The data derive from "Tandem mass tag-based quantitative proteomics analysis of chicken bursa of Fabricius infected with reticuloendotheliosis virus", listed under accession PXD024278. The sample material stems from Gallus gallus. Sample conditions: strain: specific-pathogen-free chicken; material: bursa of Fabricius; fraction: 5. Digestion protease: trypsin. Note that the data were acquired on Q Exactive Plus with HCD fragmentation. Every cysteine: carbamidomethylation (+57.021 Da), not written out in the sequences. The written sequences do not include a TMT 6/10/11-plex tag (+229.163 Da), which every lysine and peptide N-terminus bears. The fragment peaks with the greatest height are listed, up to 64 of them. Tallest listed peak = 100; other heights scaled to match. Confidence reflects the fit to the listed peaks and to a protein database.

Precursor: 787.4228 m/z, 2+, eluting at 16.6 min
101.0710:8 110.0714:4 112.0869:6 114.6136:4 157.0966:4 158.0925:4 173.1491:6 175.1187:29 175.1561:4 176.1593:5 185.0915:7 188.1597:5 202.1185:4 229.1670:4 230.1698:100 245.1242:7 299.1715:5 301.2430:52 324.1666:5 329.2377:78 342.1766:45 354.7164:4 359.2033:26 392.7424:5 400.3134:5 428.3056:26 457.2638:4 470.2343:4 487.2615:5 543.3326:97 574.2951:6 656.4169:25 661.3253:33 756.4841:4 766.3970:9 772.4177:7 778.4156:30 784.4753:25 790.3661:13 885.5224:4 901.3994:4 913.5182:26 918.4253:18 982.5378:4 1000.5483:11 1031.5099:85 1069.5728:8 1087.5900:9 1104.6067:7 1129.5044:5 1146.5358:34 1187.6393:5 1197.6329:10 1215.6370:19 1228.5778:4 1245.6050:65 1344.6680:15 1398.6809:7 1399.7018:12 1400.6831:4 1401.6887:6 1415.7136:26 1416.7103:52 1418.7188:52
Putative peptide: VVDLQESSQPSR - 99%
PTMs: only the fixed ones
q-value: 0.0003
Organism: Gallus gallus
Residues whose order the peaks leave open: P10-S11
Fragment annotation:
y1 175.12
y3 359.20
y4 487.26
y5 574.30
y6 661.33
y7 790.37
y8 918.43
y9 1031.51
y10 1146.54
y11 1245.61
b1 329.24
b2 428.31
b3 543.33
b4 656.42
b5 784.48
b6 913.52
b7 1000.55
b8 1087.59
b9 1215.64
y1-17 158.09
y2-17 245.12
y3-17 342.18
y4-17 470.23
y8-17 901.40
y10-17 1129.50
y11-17 1228.58
b7-18 982.54
b8-18 1069.57
b9-18 1197.63
a1 301.24
a2 400.31
a5 756.48
a6 885.52
a9 1187.64
precursor-18^2+ 778.42
internal PS-28 157.10
internal PS 185.09
imm Q 101.07
imm R-17 112.09
intact tag 230.17